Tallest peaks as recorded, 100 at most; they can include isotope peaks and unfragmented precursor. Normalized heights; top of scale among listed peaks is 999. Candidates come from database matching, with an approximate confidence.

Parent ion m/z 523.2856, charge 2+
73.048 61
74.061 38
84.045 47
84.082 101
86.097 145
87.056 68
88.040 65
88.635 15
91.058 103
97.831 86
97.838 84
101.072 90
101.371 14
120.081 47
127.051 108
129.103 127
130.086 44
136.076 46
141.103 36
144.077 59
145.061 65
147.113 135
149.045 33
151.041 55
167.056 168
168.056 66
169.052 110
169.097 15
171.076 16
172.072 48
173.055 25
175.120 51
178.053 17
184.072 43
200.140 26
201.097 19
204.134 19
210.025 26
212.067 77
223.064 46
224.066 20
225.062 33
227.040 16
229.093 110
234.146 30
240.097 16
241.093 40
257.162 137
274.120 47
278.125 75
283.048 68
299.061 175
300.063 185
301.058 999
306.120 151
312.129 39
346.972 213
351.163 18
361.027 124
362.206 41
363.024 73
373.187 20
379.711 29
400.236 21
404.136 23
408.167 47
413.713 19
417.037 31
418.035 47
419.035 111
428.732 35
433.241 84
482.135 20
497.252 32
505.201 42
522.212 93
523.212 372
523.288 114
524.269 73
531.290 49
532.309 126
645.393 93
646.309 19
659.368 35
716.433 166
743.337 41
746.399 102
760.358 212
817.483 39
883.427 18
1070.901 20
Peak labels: y1 = 147.11; y2 = 234.15; y4 = 362.21; y5 = 433.24; y6 = 532.31; y7 = 645.39; y8 = 716.43; y9 = 817.48; b2 = 229.09; y1-H2O = 129.10; y1-NH3 = 130.09; y9-H2O²⁺ = 400.24; b2-NH3 = 212.07; b3-H2O = 312.13; a1 = 87.06; a2 = 201.10; precursor²⁺ = 523.29; imm. T = 74.06; imm. K-NH3 = 84.08; imm. L/I = 86.10
Peptide matches:
1. NNTALVAGASK, 99%
Modified residues: none | Chemical formula: C43H76N14O16 | Calculated monoisotopic mass: 1044.5564 Da | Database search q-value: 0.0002

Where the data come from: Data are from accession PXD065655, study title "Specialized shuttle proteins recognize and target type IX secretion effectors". Sample source (organism): Flavobacterium johnsoniae. enzyme=trypsin. Recorded on Q Exactive Plus. These are deconvoluted peaks, so an ion of higher charge, the precursor included, can appear at its 1+ m/z.